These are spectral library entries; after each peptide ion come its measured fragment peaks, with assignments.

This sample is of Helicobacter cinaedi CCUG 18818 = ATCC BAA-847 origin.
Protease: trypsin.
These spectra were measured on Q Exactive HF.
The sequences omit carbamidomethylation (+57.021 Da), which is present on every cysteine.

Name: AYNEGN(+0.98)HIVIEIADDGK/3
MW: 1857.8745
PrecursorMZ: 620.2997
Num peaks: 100
101.071 3
102.055 10 imm(E)
110.072 10 imm(H)
119.050 4
120.081 9
129.066 4
129.102 29 y(1)-18
130.087 8 y(1)-17
133.086 5
136.076 100 imm(Y)
147.113 14 y(1)
157.134 5 IA-28 internal
159.092 10
175.120 7
183.113 17
183.149 9
185.129 5 IA internal
185.165 4 IV-28 internal
186.124 6 y(2)-18
187.071 4 EG internal
187.145 4
197.129 15
199.072 3
199.181 4
200.140 5
201.124 19
204.134 24 y(2)
207.113 81 a(2)
211.108 8
213.160 4 IV internal
214.155 7
215.139 11 IE-28 internal
216.098 7 NE-28 internal
225.098 4
225.123 5 IE-18 internal
226.082 6 NE-18 internal
229.118 5
235.108 17 b(2)
243.134 10 IE internal
244.092 6 NE internal
244.166 4
276.166 11
277.217 5
278.114 4 YN internal
309.157 3
310.115 11 GN(+0.98)H internal
319.162 18 y(3)
327.168 4
340.152 4
348.191 4
405.206 4
421.146 6
423.200 4 GN(+0.98)HI internal
424.217 4
434.189 13 y(4)
439.157 4 EGN(+0.98)H internal
455.287 4 IVIE internal
505.226 22 y(5)
516.241 4
522.268 4
525.204 4
533.267 18
536.172 7
539.305 4
547.320 4
547.826 6
548.325 8
553.198 11
588.313 7
605.328 9 y(11)^2
615.381 4
618.298 14
632.337 18
633.327 5
666.280 6
691.351 4 y(13)^2
706.373 4
719.411 4
729.342 7 y(7)-18
731.406 9
747.353 22 y(7)
748.343 9
765.358 6
804.386 7 y(15)-17^2
811.503 5
812.895 4 y(15)^2
842.424 4 y(8)-18
860.438 23 y(8)
862.411 5
878.432 4
883.521 6
884.502 9
890.505 4
891.495 4
959.504 26 y(9)
990.459 4
1007.481 4
1012.531 4
1072.592 17 y(10)
1094.633 4
Certainty: 90%
Not ruled out: AYN(+0.98)EGNHIVIEIADDGK, probability 5%